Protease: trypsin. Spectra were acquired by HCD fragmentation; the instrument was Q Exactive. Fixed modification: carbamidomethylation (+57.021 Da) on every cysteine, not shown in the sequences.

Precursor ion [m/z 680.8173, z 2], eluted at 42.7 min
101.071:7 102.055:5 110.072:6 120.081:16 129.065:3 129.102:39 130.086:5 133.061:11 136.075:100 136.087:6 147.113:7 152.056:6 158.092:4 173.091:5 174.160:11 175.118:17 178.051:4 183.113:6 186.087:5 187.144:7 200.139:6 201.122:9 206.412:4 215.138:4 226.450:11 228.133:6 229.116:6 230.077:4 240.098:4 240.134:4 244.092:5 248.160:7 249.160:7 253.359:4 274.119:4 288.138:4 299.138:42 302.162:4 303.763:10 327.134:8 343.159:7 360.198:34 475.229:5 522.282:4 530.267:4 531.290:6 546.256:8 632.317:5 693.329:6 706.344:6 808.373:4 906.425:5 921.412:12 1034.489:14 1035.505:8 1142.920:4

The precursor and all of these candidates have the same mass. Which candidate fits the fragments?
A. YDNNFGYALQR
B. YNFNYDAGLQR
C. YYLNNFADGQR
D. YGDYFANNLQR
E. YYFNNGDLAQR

Choice C, YYLNNFADGQR. Matched ions (b and y): 1 for A, 1 for B, 8 for C, 1 for D and 3 for E.

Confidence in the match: 0.99
Peak identities:
- Imm-Y, 136.075
- a2, 299.138
- y3, 360.198
- y1, 175.118
- Imm-F, 120.081
- y9, 1034.489
- y8, 921.412
- b2, 327.134
- y5, 546.256
- Imm-Q, 101.071
- LN internal, 228.133
- LN-CO internal, 200.139
- y6, 693.329
- GQ internal, 186.087
- y4, 475.229
- ADG internal, 244.092
- y1-NH3, 158.092